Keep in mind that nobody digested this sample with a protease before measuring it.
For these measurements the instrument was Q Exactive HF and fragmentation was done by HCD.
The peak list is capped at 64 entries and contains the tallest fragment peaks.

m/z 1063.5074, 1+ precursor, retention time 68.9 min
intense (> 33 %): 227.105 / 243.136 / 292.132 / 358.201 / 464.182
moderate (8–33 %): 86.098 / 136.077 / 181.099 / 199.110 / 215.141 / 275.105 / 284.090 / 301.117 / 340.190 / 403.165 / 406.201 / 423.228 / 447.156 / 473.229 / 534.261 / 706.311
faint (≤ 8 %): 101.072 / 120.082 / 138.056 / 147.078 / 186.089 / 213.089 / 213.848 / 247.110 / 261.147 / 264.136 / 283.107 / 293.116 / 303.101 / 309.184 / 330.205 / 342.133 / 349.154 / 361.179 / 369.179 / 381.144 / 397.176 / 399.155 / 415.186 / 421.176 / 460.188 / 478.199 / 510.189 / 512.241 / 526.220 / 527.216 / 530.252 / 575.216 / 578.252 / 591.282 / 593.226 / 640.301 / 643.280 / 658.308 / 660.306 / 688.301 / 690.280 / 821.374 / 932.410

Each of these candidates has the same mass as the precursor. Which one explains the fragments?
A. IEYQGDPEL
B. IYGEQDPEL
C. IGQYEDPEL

Answer: A
Count the b and y ions that match: 12 for A, 6 for B and 6 for C.

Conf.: very strong
Annotated peaks: 261.147 -> y2, 358.201 -> y3, 473.229 -> y4, 530.252 -> y5, 658.308 -> y6, 821.374 -> y7, 243.136 -> b2, 406.201 -> b3, 534.261 -> b4, 591.282 -> b5, 706.311 -> b6, 932.410 -> b8, 340.190 -> y3-H2O, 512.241 -> y5-H2O, 640.301 -> y6-H2O, 688.301 -> b6-H2O, 215.141 -> a2, 186.089 -> int QG, 199.110 -> int PE-CO, 213.089 -> int DP, 227.105 -> int PE, 264.136 -> int YQ-CO, 275.105 -> int EY-H2O, 292.132 -> int YQ, 293.116 -> int EY, 301.117 -> int QGD, 342.133 -> int DPE, 349.154 -> int YQG, 399.155 -> int GDPE, 403.165 -> int EYQ-H2O, 421.176 -> int EYQ, 464.182 -> int YQGD, 478.199 -> int EYQG, 86.098 -> Imm-L/I, 101.072 -> Imm-Q, 136.077 -> Imm-Y